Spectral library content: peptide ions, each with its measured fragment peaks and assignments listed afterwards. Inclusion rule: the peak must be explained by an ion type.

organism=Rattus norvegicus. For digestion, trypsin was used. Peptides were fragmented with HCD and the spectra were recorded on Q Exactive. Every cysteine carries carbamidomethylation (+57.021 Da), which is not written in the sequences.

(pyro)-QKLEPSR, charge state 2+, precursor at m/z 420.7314
158.093   0.135 "y1-NH3+"; 175.119   0.938 "y1+"; 185.092   0.062 "internal PS"; 222.124   0.164 "b2-H2O+"; 223.106   0.059 "b2-NH3+"; 240.134   0.449 "b2+";
262.151   0.137 "y2+"; 335.206   0.277 "b3-H2O+"; 341.192   0.052 "y3-H2O+"; 342.175   0.099 "y3-NH3+"; 353.219   0.147 "b3+"; 359.203   1.000 "y3+";
470.234   0.108 "y4-H2O+"; 488.246   0.282 "y4+"; 601.331   0.402 "y5+"
P(correct): 99%